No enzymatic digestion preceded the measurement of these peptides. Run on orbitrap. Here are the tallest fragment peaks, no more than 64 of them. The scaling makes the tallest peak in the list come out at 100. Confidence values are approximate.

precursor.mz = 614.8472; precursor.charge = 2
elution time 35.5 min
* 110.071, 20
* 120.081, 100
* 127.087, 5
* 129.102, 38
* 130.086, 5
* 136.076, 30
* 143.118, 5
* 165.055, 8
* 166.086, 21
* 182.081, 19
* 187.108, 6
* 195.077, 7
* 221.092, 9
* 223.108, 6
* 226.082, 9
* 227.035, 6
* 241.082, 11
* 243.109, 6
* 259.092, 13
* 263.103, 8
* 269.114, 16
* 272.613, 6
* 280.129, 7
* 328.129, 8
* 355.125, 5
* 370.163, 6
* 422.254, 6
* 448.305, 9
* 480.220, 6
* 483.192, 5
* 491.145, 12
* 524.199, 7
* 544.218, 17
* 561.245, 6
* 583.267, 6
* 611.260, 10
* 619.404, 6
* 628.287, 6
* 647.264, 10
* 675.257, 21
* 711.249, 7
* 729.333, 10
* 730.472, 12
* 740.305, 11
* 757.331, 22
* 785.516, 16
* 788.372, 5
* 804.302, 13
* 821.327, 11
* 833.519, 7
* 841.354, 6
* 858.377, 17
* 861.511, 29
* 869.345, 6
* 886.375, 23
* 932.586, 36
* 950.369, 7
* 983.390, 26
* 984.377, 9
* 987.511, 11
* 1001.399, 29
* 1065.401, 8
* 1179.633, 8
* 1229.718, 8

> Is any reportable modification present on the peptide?
None to report.

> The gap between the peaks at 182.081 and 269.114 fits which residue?
Difference 87.033, in line with serine (S) (residue mass 87.032).

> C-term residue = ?
That is tyrosine (Y).

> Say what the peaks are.
y1+ +Y 182.08, y2+ +S 269.11, y8+ 987.51, b6+ 730.47, b7+ +M 861.51, b7-H2O++ 422.25, a7+ 833.52, F immonium 120.08, Y immonium 136.08

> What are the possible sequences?
#1 KLFRGKMVSY - near certain, 99%

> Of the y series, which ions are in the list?
y1, y2 and y8.